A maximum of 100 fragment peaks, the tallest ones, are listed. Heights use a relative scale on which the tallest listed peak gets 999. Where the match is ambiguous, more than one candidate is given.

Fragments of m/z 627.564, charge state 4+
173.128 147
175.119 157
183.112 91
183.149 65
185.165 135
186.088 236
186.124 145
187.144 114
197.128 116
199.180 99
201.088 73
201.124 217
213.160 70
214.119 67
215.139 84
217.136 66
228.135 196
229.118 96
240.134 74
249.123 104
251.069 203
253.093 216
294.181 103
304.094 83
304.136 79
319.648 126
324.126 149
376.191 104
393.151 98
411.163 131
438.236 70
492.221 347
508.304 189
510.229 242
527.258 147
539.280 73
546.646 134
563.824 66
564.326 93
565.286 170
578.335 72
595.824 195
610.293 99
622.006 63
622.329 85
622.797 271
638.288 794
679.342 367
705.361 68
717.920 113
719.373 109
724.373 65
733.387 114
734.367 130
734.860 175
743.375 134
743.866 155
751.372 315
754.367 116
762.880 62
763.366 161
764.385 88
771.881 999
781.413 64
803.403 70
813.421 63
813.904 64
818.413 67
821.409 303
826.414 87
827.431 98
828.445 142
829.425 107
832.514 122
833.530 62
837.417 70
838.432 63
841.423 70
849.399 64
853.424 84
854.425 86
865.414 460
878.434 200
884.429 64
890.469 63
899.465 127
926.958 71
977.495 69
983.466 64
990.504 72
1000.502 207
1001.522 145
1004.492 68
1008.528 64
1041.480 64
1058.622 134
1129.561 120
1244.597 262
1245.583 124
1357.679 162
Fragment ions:
  771.881 y(14)++
  638.288 b(6)
  865.414 b(8)
  679.342 y(12)++
  492.221 b(5)-H2O
  751.372 b(7)
  821.409 y(15)++
  622.797 y(11)++
  1244.597 y(11)
  510.229 b(5)
  186.088 int. GQ
  201.124 int. ID-CO
  253.093 b(2)
  878.434 y(16)++
  228.135 int. VQ
  734.860 y(13)-NH3++
  565.286 y(10)++
  1357.679 y(12)
  763.366 y(14)-NH3++
  324.126 b(3)
  186.124 int. NV-CO
  743.375 y(13)++
  411.163 b(4)
  734.367 y(13)-H2O++
  899.465 y(8)
  319.648 b(6)++
  1129.561 y(10)
  376.191 b(7)++
  249.123 int. FT
  294.181 y(2)
  610.293 a(6)
  393.151 b(4)-H2O
  229.118 int. ID
  539.280 y(5)
  990.504 y(18)-NH3++
  438.236 y(4)
  837.417 a(8)
  1004.492 b(10)-NH3
  214.119 int. NV
  762.880 y(14)-H2O++
Possible identities:
* DHASVQLNVGQIDETGRFTGSFK at M+1 | 0.99
Mods: none
Calculated monoisotopic mass: 2505.2248 Da
Explained intensity: 58%
Bonds covered: 16 of 22
Neutral mass: 2506.227 Da (M+1 peak)
Residues whose order the peaks leave open: D1-H2, E14-T15, G16-F18, G20-S21, F22-K23

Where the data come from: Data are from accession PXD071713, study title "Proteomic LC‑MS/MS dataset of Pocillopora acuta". This one is from Pocillopora acuta. Sample details: material: whole larvae (pool of 10); time: planula larva. Protease used: trypsin. MS2 spectra: HCD, acquired on Q Exactive HF.